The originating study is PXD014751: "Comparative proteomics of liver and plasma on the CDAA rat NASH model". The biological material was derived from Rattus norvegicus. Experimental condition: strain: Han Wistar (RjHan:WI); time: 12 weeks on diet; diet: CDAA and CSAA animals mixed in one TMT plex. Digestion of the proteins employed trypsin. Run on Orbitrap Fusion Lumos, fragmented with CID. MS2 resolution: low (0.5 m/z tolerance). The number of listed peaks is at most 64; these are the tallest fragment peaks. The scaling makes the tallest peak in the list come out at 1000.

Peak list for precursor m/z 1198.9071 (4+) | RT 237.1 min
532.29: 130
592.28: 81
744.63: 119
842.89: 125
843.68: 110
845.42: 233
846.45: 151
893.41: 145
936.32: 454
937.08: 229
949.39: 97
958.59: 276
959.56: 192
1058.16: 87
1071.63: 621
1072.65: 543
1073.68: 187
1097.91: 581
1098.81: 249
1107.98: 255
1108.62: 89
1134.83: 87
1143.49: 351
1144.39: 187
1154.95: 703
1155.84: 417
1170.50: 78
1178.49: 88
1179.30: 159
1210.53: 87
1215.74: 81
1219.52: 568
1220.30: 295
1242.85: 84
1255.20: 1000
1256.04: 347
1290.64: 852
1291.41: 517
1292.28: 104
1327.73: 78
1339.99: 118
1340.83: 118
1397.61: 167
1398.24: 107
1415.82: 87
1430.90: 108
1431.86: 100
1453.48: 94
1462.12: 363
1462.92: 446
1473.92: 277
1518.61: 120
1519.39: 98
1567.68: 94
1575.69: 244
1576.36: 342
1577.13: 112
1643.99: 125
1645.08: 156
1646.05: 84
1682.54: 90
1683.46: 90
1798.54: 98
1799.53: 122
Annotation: 532.29: y3 +GVK[TMT6plex], 1327.73: y10, 949.39: y13^2 +IVK[TMT6plex], 1097.91: y16^2 +PEA, 1154.95: y17^2 +N, 1219.52: y18^2 +E, 1255.20: y19^2 +A, 1290.64: y20^2 +A, 1339.99: y21^2 +V, 1397.61: y22^2 +D, 1462.12: y23^2 +E, 1518.61: y24^2 +I, 1575.69: y25^2 +N, 592.28: b3 +[TMT6plex]-SFQ, 845.42: b6 +GPV, 958.59: b7 +L, 1071.63: b8 +I, 1215.74: b10 +GS, 1430.90: b12 +SQ, 744.63: b13^2 +G, 1643.99: b15 +GV, 1107.98: b20^2, 1143.49: b21^2 +A, 1178.49: b22^2 +A, 1170.50: b22-17^2, 846.45: b6 iso1, 959.56: b7 iso1, 1431.86: b12 iso1
Peptide matches:
#1 [TMT6plex]-SFQGPVLIGSSQGGVNIEDVAAENPEAIVK[TMT6plex]EPVDIIEGVK[TMT6plex] | 0.99
PTMs: a TMT 6/10/11-plex tag on the N-terminus, a TMT 6/10/11-plex tag on K30 and a TMT 6/10/11-plex tag on K40; Formula: C205[13C]12H354N49[15N]3O68; Explained intensity: 53%; Bond coverage: 20 of 39; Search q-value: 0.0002; Order taken from the database: S1-Q3, G4-V6, G9-S10, S11-Q12, G14-V15, P25-A27, I28-K30, E31-E37, G38-K40